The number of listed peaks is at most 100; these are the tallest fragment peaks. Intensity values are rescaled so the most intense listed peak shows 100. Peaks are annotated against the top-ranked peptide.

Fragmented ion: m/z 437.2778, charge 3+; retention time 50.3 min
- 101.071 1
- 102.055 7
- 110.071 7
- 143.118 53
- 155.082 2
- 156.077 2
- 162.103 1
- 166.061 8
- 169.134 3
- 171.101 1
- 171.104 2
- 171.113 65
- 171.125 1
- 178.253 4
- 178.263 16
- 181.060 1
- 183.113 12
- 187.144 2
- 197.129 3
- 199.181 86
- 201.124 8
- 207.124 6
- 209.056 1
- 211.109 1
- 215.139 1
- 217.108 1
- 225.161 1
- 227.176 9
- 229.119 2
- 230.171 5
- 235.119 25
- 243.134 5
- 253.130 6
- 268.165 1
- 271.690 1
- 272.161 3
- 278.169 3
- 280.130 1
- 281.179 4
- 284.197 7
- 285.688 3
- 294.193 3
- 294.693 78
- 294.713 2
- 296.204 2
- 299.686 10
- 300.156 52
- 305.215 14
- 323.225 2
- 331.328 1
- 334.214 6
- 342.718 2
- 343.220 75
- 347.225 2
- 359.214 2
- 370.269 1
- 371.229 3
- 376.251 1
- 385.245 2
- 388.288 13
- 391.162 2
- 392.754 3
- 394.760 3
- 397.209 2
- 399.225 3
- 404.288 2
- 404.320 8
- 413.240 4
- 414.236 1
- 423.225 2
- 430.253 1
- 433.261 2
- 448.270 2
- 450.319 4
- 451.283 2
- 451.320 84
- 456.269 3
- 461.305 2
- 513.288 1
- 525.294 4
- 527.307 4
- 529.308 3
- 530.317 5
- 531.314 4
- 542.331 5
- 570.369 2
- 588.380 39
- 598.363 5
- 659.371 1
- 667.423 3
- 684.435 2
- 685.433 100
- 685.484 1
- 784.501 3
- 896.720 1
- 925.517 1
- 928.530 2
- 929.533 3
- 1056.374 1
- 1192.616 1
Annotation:
451.320 → y1 +K(tmtpro)
588.380 → y2 +H
294.693 → y2++
685.433 → y3 +P
343.220 → y3++
784.501 → y4 +V
392.754 → y4++
542.331 → y7++ +GIE
227.176 → b2 +LI
284.197 → b3 +G
430.253 → b8++
570.369 → y2-H2O
667.423 → y3-H2O
448.270 → y5-H2O++
199.181 → a2
143.118 → internal-IG-CO
169.134 → internal-VP-CO
171.113 → internal-IG
197.129 → internal-VP
201.124 → internal-EV-CO
207.124 → internal-PH-CO
211.109 → internal-EV-H2O
215.139 → internal-IE-CO
229.119 → internal-EV
235.119 → internal-PH
243.134 → internal-IE
300.156 → internal-GIE
399.225 → internal-GIEV
413.240 → internal-IGIE
102.055 → imm E
110.071 → imm H
305.215 → tag ion
Possible peptides:
  LIGIEVPHK(tmtpro) [secure]
Modifications: a TMTpro tag on K9
Elemental formula: C55[13C]7H105N13[15N]2O15
Theoretical neutral mass: 1308.8090 Da
Precursor error: +2.0 ppm
Matched intensity: 78%
Cleavages seen: 6 of 8
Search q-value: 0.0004
Protein match: Sarcalumenin (Srl, Q7TQ48)
Location: 172-180
Protein's organism: Mus musculus
Order taken from the database: I4-E5

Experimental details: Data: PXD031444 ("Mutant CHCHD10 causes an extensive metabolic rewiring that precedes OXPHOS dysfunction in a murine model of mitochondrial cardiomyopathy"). Source species: Mus musculus. Protease: trypsin. The spectra come from Orbitrap Fusion Lumos, and fragmentation was by HCD.